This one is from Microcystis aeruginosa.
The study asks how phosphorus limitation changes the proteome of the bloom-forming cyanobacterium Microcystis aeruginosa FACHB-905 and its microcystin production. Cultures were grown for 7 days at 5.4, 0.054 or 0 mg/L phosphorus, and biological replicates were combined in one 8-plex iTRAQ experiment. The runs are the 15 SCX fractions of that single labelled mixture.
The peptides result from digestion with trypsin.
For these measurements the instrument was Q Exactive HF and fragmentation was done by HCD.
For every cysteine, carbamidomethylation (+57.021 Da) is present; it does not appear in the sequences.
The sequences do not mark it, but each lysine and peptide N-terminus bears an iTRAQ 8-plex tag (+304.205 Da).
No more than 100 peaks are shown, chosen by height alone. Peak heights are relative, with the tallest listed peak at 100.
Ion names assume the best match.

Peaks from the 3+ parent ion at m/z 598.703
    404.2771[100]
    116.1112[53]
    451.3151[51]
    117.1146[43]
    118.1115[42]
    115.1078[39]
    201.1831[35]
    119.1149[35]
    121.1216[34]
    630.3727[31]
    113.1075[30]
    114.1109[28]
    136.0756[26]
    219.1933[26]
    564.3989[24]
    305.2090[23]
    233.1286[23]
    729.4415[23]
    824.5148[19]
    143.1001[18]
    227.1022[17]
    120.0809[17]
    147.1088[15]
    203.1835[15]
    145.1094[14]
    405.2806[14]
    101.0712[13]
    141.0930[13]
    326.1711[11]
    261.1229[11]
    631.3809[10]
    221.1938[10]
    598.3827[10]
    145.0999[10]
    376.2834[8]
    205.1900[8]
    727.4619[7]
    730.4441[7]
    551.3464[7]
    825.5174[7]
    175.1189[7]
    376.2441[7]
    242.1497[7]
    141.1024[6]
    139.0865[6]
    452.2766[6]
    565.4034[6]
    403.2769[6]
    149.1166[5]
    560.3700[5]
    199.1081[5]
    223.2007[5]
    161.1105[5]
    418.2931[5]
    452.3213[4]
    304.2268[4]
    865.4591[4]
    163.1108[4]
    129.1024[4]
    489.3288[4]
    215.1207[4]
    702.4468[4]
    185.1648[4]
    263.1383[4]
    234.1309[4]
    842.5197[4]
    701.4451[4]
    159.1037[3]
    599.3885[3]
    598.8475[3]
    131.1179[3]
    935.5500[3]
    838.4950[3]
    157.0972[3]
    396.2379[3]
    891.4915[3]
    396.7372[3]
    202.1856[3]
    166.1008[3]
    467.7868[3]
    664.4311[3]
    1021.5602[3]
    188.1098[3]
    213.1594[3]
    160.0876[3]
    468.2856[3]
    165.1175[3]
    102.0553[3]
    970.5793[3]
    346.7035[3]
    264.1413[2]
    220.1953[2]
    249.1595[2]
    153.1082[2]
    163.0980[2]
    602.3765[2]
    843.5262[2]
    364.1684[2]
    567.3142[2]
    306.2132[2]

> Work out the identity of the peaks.
404.2771 b1, 116.1112 reporter, 451.3151 y1, 117.1146 reporter, 118.1115 reporter, 115.1078 reporter, 119.1149 reporter, 121.1216 reporter, 630.3727 b3, 113.1075 reporter, 114.1109 reporter, 136.0756 imm Y, 564.3989 y2, 305.2090 cleaved tag, 729.4415 b4, 824.5148 y4, 405.2806 b1 M+1, 101.0712 imm Q, 326.1711 PEV internal, 631.3809 b3 M+1, 376.2834 a1, 727.4619 y3, 730.4441 b4 M+1, 825.5174 y4 M+1, 565.4034 y2 M+1, 452.3213 y1 M+1, 842.5197 b5, 701.4451 a4, 935.5500 y5-NH3, 102.0553 imm E, 970.5793 b6, 602.3765 a3, 843.5262 b5 M+1, 567.3142 PEVLQ internal, 306.2132 cleaved tag M+1

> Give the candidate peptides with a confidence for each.
VPEVLQPYLK
Conf.: 99%

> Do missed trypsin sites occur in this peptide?
None.

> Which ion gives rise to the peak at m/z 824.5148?
Ion: y4. m/z: 824.5148. Corresponds to the last 4 residues (PYLK), charge 1+.

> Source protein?
Serine--tRNA ligase (serS, B0JTT9), residues 413 to 422.

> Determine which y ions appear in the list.
y1, y2, y3 and y4.